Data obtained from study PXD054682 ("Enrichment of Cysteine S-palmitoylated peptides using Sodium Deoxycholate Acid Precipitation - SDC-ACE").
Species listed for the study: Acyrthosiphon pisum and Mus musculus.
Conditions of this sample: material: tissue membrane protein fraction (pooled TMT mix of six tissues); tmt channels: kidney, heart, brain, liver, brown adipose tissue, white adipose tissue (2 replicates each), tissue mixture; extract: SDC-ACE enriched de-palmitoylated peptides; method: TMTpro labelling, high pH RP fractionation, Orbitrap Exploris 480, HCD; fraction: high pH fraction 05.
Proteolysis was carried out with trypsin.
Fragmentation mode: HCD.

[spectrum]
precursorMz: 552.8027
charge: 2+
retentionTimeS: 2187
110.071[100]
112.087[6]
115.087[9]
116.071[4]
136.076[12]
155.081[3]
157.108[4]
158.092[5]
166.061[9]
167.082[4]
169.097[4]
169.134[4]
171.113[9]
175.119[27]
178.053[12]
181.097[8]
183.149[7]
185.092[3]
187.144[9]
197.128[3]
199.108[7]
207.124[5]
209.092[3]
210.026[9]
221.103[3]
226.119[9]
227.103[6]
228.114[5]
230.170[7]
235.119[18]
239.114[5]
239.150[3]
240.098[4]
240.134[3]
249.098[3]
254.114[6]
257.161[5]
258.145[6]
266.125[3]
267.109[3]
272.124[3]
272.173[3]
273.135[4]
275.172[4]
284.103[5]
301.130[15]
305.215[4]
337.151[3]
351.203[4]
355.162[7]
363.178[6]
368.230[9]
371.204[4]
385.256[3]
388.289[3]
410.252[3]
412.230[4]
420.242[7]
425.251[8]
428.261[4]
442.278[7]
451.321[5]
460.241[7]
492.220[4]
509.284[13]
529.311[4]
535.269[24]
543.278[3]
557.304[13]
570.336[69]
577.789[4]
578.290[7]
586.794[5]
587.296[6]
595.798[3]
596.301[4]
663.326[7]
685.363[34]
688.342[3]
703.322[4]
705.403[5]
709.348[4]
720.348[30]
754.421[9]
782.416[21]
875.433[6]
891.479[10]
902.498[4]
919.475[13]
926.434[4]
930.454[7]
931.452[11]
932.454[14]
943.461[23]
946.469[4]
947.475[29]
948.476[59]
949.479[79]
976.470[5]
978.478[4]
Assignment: (+304.21)-DDQGPIR
Assignment confidence: 98%
Next best: -
Modified residues: a TMTpro tag on the N-terminus
Chemical formula: C40[13C]7H78N12[15N]2O16
Backbone bonds with an ion: 5 of 6
Species: Mus musculus
Fragment assignments: 112.087 -> imm R-17; 157.108 -> y1-18; 158.092 -> y1-17; 175.119 -> y1; 305.215 -> whole tag; 368.230 -> y3-17; 385.256 -> y3; 420.242 -> b1; 425.251 -> y4-17; 442.278 -> y4; 535.269 -> b2; 570.336 -> y5; 663.326 -> b3; 685.363 -> y6; 703.322 -> b4-17; 720.348 -> b4